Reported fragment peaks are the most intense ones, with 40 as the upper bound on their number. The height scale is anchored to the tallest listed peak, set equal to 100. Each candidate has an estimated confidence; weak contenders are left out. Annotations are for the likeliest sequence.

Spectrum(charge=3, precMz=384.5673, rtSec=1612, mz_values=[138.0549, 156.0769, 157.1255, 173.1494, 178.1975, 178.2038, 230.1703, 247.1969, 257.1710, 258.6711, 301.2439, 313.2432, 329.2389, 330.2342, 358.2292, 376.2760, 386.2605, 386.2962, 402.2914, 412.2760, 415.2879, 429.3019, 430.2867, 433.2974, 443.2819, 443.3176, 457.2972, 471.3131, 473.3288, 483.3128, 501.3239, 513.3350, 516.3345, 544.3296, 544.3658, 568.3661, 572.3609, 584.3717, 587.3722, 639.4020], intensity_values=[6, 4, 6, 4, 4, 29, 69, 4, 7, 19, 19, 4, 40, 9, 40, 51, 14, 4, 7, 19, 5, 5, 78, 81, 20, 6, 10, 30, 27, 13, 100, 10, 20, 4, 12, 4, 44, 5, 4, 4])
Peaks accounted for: 376.2760 = y1; 433.2974 = y2; 329.2389 = b1; 430.2867 = b2; 501.3239 = b3; 572.3609 = b4; 415.2879 = y2-H2O; 516.3345 = y3-CH4SO; 587.3722 = y4-CH4SO; 412.2760 = b2-H2O; 483.3128 = b3-H2O; 301.2439 = a1; 402.2914 = a2; 473.3288 = a3; 544.3658 = a4; 230.1703 = cleaved tag
Top candidate: (tmt)-VTAAM(ox)GK(tmt)
Confidence in the match: very strong
Mods: a TMT 6/10/11-plex tag on the N-terminus, oxidation on M5 and a TMT 6/10/11-plex tag on K7
Cleavages seen: 6 of 6
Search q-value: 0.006
Protein match: Large ribosomal subunit protein eL27 (Rpl27, P61358)
Residues: 53-59
Taxon: Mus musculus
Order not shown by the fragments: none

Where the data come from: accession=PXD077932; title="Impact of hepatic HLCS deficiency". Organism(s): Mus musculus. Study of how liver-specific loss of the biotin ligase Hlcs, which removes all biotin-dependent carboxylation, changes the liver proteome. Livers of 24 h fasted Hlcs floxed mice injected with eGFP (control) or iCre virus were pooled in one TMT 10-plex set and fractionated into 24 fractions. Conditions of this sample: run type: fraction series; material: liver; genotype: Hlcs floxed; time: 24 h fasted; tmt mix: eGFP-injected control and iCre-injected Hlcs liver knockout; fraction: 6. enzyme=trypsin. For these measurements the instrument was Orbitrap Fusion Lumos and fragmentation was done by HCD.